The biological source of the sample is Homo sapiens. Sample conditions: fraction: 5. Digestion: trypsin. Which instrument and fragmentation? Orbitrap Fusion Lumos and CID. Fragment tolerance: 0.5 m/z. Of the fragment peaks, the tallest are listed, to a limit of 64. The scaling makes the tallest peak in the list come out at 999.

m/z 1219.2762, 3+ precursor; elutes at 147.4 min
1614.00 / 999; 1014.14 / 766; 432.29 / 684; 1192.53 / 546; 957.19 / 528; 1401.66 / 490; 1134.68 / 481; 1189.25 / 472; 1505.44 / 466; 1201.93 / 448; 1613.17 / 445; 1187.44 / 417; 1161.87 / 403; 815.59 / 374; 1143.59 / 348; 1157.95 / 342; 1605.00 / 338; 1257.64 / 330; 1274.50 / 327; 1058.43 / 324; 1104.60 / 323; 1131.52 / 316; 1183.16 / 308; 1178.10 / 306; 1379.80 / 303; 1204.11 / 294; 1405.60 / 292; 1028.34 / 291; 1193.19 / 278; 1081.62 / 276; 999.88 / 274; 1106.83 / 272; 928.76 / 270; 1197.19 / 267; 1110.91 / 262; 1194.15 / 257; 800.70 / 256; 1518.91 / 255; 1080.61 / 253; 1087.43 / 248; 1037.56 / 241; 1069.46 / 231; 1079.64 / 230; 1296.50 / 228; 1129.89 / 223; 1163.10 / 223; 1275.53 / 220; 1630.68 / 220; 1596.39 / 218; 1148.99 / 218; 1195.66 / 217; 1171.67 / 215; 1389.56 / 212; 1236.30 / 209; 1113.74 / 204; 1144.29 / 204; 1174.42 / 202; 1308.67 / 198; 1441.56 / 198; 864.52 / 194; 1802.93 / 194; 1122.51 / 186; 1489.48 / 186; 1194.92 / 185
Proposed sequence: (tmt)-SDPK(tmt)PGVMTQEVGQLLQDMGDDVYQQYR, 0.90
Calculated monoisotopic mass: 3654.8064 Da | Bonds covered: 8 of 27 | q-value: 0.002 | Protein's organism: Homo sapiens | Observed mass: 3654.807 Da
Assignments:
1143.59: y9
1274.50: y10
1389.56: y11
1630.68: y13
1308.67: y22(2+)
1613.17: y26(2+)
432.29: b2
864.52: b12(2+)
957.19: b14(2+)
1257.64: b19(2+)
1069.46: y8-NH3
1441.56: b23-H2O(2+)
1275.53: y10 iso1